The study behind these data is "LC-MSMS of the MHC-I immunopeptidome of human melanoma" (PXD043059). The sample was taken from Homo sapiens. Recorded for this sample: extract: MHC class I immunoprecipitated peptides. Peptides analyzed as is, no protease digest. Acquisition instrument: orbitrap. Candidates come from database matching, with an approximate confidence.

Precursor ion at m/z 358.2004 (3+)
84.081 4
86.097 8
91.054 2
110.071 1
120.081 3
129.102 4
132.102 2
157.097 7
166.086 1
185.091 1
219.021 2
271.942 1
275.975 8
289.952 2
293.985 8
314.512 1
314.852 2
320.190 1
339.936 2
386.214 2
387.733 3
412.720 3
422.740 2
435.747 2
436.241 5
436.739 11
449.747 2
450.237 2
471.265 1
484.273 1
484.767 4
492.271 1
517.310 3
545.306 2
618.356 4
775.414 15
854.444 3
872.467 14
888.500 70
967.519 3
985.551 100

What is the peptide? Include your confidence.
SPNRTGARTL
Confidence: 0.99

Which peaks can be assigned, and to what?
86.10 -> immonium L/I; 132.10 -> y1; 157.10 -> a2; 185.09 -> b2; 386.21 -> internal RTGA; 387.73 -> y7^2; 435.75 -> y8-H2O^2; 436.24 -> y8-NH3^2; 484.27 -> y9-H2O^2; 484.77 -> y9-NH3^2; 517.31 -> y5; 618.36 -> y6; 888.50 -> y8; 985.55 -> y9

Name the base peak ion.
The peak at m/z 985.551 comes from y9, that is, the last 9 residues (PNRTGARTL), charge 1+.